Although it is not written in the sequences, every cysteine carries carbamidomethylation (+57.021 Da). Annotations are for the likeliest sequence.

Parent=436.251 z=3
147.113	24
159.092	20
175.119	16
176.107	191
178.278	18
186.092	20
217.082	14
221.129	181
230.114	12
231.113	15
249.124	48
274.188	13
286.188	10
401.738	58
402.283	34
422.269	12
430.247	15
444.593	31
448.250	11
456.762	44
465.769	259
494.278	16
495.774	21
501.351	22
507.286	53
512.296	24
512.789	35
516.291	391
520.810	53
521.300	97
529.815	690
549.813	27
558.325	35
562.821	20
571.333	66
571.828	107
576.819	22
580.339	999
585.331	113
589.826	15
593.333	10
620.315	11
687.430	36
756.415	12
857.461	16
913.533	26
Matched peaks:
m/z 147.113: y1
m/z 402.283: y3
m/z 501.351: y4
m/z 687.430: y5
m/z 422.269: y6++
m/z 529.815: y8++
m/z 580.339: y9++
m/z 249.124: b2
m/z 620.315: b5
m/z 286.188: y2-NH3
m/z 913.533: y7-NH3
m/z 520.810: y8-H2O++
m/z 521.300: y8-NH3++
m/z 571.333: y9-H2O++
m/z 571.828: y9-NH3++
m/z 231.113: b2-H2O
m/z 221.129: a2
m/z 430.247: precursor-H2O+++
m/z 230.114: TQ internal
m/z 159.092: Imm-W
ID: FTQSRWVVRK (prob. 0.99)
Calculated monoisotopic mass: 1305.7306 Da
Bond coverage: 7 of 9
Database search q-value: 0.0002
Residues the ladder does not order: Q3-S4, V8-R9

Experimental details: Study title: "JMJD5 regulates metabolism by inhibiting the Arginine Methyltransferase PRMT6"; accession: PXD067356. Organisms in this study: Homo sapiens and Mus musculus. Sample details: genotype: JMJD5 wild type. Enzyme used for proteolysis: trypsin. Data were collected with HCD fragmentation on Orbitrap Fusion Lumos.